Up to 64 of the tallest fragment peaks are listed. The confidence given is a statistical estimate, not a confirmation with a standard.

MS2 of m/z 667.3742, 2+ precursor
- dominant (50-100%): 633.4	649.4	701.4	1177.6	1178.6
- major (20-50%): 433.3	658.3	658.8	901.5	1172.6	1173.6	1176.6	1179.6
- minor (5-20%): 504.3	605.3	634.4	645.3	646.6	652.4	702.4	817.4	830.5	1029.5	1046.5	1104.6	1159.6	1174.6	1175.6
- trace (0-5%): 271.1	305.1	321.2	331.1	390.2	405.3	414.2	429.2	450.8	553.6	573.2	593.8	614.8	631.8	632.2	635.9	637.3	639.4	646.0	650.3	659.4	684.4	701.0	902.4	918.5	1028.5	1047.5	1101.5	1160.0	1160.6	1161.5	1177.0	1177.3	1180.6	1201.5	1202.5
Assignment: (tmtpro)-QAEPSTQIR
Probability correct: 0.99
Modified residues: a TMTpro tag on the N-terminus | Molecular formula: C50[13C]7H97N15[15N]2O19 | Monoisotopic mass: 1332.7322 Da | Neutral mass: 1332.734 Da | Residues the ladder does not order: P4-S5
Peaks accounted for: y6 701.4 | y7 830.5 | y8 901.5 | b1 433.3 | b2 504.3 | b3 633.4 | b5 817.4 | b6 918.5 | b7 1046.5 | b8 1159.6 | y6-NH3 684.4 | b7-H2O 1028.5 | b7-NH3 1029.5 | a1 405.3 | a3 605.3 | prec-H2O++ 658.3 | b3 isotope 634.4 | y6 isotope 702.4 | y8 isotope 902.4 | b7 isotope 1047.5

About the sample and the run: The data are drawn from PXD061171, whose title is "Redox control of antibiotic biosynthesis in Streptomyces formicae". Sample: Streptomyces formicae. Sample details: material: whole-cell biomass; medium: SFM agar; time: 5 days growth. Proteolysis: trypsin. Spectra from Orbitrap Eclipse, fragmentation method CID. Fragment tolerance: 0.5 m/z.